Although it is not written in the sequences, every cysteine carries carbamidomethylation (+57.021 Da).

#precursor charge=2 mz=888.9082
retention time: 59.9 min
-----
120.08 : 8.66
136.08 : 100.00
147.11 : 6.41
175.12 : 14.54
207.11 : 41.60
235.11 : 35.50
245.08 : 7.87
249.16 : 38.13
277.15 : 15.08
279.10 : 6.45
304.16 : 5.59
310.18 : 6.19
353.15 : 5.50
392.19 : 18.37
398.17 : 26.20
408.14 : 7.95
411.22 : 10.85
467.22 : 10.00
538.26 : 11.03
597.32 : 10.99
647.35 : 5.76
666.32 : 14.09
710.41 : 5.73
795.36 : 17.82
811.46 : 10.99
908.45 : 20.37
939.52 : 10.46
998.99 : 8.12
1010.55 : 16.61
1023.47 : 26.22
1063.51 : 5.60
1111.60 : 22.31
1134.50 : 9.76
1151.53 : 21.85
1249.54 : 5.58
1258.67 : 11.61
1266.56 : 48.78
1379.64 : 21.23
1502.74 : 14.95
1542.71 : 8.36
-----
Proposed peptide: SFYLDQDLEQAYER (very high)
Modifications: none
Mass error: +0.9 ppm
Bonds covered: 12 of 13
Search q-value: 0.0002
Observed mass: 1775.802 Da
Order taken from the database: S1-F2
Peak assignments: immonium F 120.08, immonium Y 136.08, y1 175.12, a2 207.11, b2 235.11, int. YL-CO 249.16, int. YL 277.15, y2 304.16, b3 398.17, y3 467.22, y4 538.26, y5 666.32, y6 795.36, y7 908.45, y8 1023.47, y9-NH3 1134.50, y9 1151.53, y10-NH3 1249.54, y10 1266.56, y11 1379.64, y12 1542.71

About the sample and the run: Experimental condition: organism: Metallosphaera javensis; material: whole cells; treatment: none (host monoculture). Proteins were proteolysed with trypsin. MS/MS on Orbitrap Exploris 480, fragmentation by HCD.